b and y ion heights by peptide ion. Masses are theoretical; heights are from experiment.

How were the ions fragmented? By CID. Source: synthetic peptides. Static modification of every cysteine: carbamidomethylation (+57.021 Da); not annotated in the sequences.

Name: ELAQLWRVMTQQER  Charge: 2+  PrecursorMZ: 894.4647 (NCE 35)
304.162 2% y2
314.171 3% b3
432.220 4% y3
442.230 4% b4
446.221 1% y7^2
524.272 3% y8^2
555.314 3% b5
560.279 9% y4
564.305 1% b9^2
614.829 2% b10^2
617.311 5% y9^2
661.326 24% y5
673.854 5% y10^2
737.883 5% y11^2
741.393 2% b6
742.888 3% b12^2
773.401 5% y12^2
792.367 25% y6
807.409 2% b13^2
829.943 100% y13^2
891.435 1% y7
897.494 3% b7
996.562 11% b8
1047.536 1% y8
1127.603 22% b9
1228.651 12% b10
1233.616 2% y9
1346.700 1% y10
1356.709 10% b11
1474.758 1% y11
1484.768 9% b12
1613.810 31% b13

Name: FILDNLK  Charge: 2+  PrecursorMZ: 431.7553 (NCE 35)
147.113 1% y1
245.137 1% y4^2
260.197 1% y2
261.160 29% b2
301.679 1% y5^2
358.221 1% y6^2
374.240 3% y3
374.244 3% b3
489.267 6% y4
489.271 6% b4
602.351 100% y5
603.314 23% b5
715.435 2% y6
716.398 1% b6

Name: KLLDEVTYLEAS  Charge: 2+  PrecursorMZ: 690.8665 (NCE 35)
242.186 1% b2
306.130 6% y3
355.270 1% b3
419.214 10% y4
470.297 3% b4
481.763 1% b8^2
538.305 9% b9^2
582.277 15% y5
599.340 5% b5
602.827 51% b10^2
638.345 100% b11^2
683.325 7% y6
698.408 11% b6
782.393 3% y7
799.456 12% b7
911.436 1% y8
962.519 20% b8
1026.463 2% y9
1075.603 28% b9
1139.547 1% y10
1204.646 29% b10
1252.631 1% y11
1275.683 1% b11

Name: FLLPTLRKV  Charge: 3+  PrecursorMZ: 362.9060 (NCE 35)
118.086 1% y1
201.645 1% y3^2
246.181 1% y2
258.187 1% y4^2
261.160 13% b2
308.711 1% y5^2
357.237 14% y6^2
374.244 1% b3
402.282 1% y3
413.779 100% y7^2
470.321 14% y8^2
485.316 1% b8^2
515.366 1% y4
572.344 1% b5
616.414 1% y5
685.428 1% b6
713.467 1% y6
826.551 1% y7
841.529 1% b7

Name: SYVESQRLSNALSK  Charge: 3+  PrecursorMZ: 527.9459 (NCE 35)
174.118 1% y3^2
234.145 1% y2
251.103 9% b2
310.174 1% y6^2
347.229 1% y3
350.171 3% b3
418.266 1% y4
425.706 1% b7^2
444.767 4% y8^2
479.214 1% b4
482.248 1% b8^2
508.796 2% y9^2
532.309 1% y5
552.312 6% y10^2
566.246 1% b5
616.833 17% y11^2
619.341 1% y6
666.367 100% y12^2
674.846 1% b12^2
694.304 1% b6
718.362 1% b13^2
732.425 1% y7
747.899 1% y13^2
850.405 1% b7
963.489 1% b8
1016.585 1% y9
1050.521 1% b9
1164.564 1% b10

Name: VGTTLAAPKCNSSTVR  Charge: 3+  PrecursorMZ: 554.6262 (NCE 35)
157.097 1% b2
175.119 1% y1
258.145 3% b3
274.187 1% y2
275.153 1% y5^2
332.175 1% y6^2
359.193 3% b4
375.235 2% y3
412.190 5% y7^2
420.253 1% b9^2
462.267 9% y4
472.277 20% b5
476.237 5% y8^2
500.268 4% b10^2
524.764 36% y9^2
560.282 14% y10^2
595.801 100% y11^2
600.806 6% b12^2
614.351 5% b7
644.322 2% b13^2
652.343 32% y12^2
663.342 4% y6
702.867 39% y13^2
711.404 1% b8
744.380 2% b15^2
753.391 28% y14^2
781.901 27% y15^2
823.373 5% y7
839.499 2% b9
951.468 1% y8
999.529 1% b10
1113.572 1% b11
1119.557 1% y10

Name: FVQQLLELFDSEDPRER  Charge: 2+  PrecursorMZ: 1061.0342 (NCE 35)
304.162 1% y2
375.203 1% b3
460.263 1% y3
502.226 1% y8^2
503.261 2% b4
557.315 100% y4
616.345 4% b5
632.302 1% y10^2
672.342 7% y5
696.823 1% y11^2
729.429 6% b6
753.365 1% y12^2
801.385 1% y6
809.907 1% y13^2
858.472 12% b7
888.417 36% y7
909.457 1% b15^2
937.966 2% y15^2
971.556 19% b8
987.500 3% y16^2
1003.444 3% y8
1118.625 17% b9
1150.512 2% y9
1233.651 7% b10
1263.596 5% y10
1320.683 3% b11
1392.639 2% y11
1449.726 3% b12
1505.723 1% y12
1564.753 18% b13
1618.807 1% y13
1661.806 1% b14
1746.866 1% y14
1817.907 1% b15
1874.924 1% y15
1946.949 2% b16

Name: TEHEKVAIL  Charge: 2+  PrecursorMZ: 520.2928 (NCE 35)
231.098 3% b2
245.186 6% y2
249.103 1% b4^2
272.197 1% y5^2
313.151 1% b5^2
316.223 1% y3
362.685 1% b6^2
368.156 6% b3
398.203 6% b7^2
405.248 97% y7^2
415.292 1% y4
454.745 100% b8^2
469.769 2% y8^2
497.199 13% b4
543.386 4% y5
625.294 4% b5
672.429 10% y6
724.362 7% b6
795.400 17% b7
809.488 11% y7
908.484 10% b8
938.531 1% y8

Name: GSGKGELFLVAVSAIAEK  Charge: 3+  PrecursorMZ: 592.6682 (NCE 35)
174.100 1% y3^2
194.103 1% b5^2
202.082 1% b3
266.160 1% y5^2
276.155 5% y2
315.166 1% b7^2
330.177 2% b4
347.193 13% y3
359.211 3% y7^2
387.199 1% b5
394.729 5% y8^2
444.263 13% y9^2
445.243 21% b9^2
460.277 20% y4
494.777 36% b10^2
500.806 8% y10^2
516.241 15% b6
530.295 100% b11^2
531.314 52% y5
574.340 29% y11^2
579.830 37% b12^2
618.346 45% y6
623.346 47% b13^2
629.325 5% b7
715.406 31% b15^2
717.414 52% y7
723.914 2% y14^2
750.925 23% b16^2
776.394 11% b8
787.961 3% y15^2
788.451 48% y8
816.472 8% y16^2
859.988 1% y17^2
887.520 10% y9
889.478 22% b9
988.546 3% b10
1000.604 1% y10
1059.583 3% b11
1147.672 1% y11
1158.652 1% b12

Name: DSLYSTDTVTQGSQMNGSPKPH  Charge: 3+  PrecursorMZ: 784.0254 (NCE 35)
253.130 1% y2
283.158 1% y5^2
316.150 5% b3
368.690 1% y7^2
381.224 1% y3
434.211 1% y8^2
478.277 1% y4
479.214 7% b4
498.240 1% y9^2
541.756 1% y10^2
565.309 1% y5
566.246 2% b5
570.267 3% y11^2
622.331 1% y6
634.296 2% y12^2
667.293 2% b6
684.820 11% y13^2
734.354 4% y14^2
736.374 1% y7
842.391 15% y16^2
867.414 1% y8
883.368 1% b8
892.915 27% y17^2
936.431 100% y18^2
982.436 1% b9
995.473 1% y9
1017.963 87% y19^2
1049.473 1% b20^2
1074.505 9% y20^2
1082.505 1% y10
1083.484 1% b10
1098.000 1% b21^2
1139.526 1% y11
1211.543 1% b11
1267.585 1% y12
1268.564 1% b12
1355.596 1% b13
1368.632 1% y13
1467.701 1% y14
1483.655 1% b14
1568.749 1% y15
1614.695 1% b15

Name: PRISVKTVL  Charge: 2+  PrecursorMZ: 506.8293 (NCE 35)
231.170 6% y2
254.161 4% b2
277.176 1% b5^2
280.194 1% y5^2
323.710 1% y6^2
332.218 2% y3
341.224 10% b6^2
367.245 2% b3
380.252 1% y7^2
391.748 21% b7^2
441.282 100% b8^2
454.277 2% b4
458.303 1% y8^2
460.313 4% y4
553.346 20% b5
559.381 1% y5
646.413 1% y6
681.441 57% b6
759.497 2% y7
782.488 7% b7
881.557 2% b8
915.599 1% y8

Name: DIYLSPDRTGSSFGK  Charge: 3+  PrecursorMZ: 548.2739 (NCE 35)
204.134 1% y2
229.118 8% b2
263.137 1% y5^2
291.648 1% y6^2
342.172 1% y7^2
392.182 6% b3
420.222 1% y8^2
438.235 1% y4
505.266 11% b4
525.267 1% y5
526.262 9% y10^2
531.267 3% b9^2
559.777 1% b10^2
569.778 27% y11^2
582.288 1% y6
592.298 3% b5
626.320 22% y12^2
683.336 1% y7
689.350 1% b6
707.852 100% y13^2
720.344 1% b13^2
748.854 1% b14^2
804.377 1% b7
839.437 1% y8
954.464 1% y9
960.479 1% b8

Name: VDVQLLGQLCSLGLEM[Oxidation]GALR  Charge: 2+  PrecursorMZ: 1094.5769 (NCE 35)
314.171 1% b3
359.240 1% y3
416.262 6% y4
442.230 2% b4
555.314 8% b5
563.297 11% y5
611.800 1% y11^2
668.342 16% y12^2
668.398 16% b6
692.340 23% y6
725.419 5% b7
732.371 1% y13^2
760.882 3% y14^2
805.424 17% y7
817.424 2% y15^2
853.478 13% b8
862.445 100% y8
873.966 6% y16^2
937.995 8% y17^2
966.562 37% b9
975.529 21% y9
987.529 11% y18^2
1045.043 4% y19^2
1062.561 59% y10
1126.593 14% b10
1213.625 8% b11
1222.592 70% y11
1326.709 28% b12
1335.676 41% y12
1383.730 10% b13
1463.734 17% y13
1496.814 17% b14
1520.756 84% y14
1625.857 11% b15
1633.840 21% y15
1746.924 6% y16
1772.892 5% b16
1829.914 2% b17
1874.983 1% y17
1900.951 7% b18

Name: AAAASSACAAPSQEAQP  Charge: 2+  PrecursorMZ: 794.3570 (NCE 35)
285.156 3% b4
372.188 9% b5
444.209 2% y4
459.220 2% b6
530.257 10% b7
572.267 6% y5
690.288 10% b8
756.352 100% y7
761.325 41% b9
827.389 21% y8
832.362 88% b10
898.427 10% y9
929.415 3% b11
1016.447 3% b12
1058.457 9% y10
1129.494 3% y11
1144.505 11% b13
1216.526 11% y12
1303.558 3% y13
1344.585 3% b15
1472.643 7% b16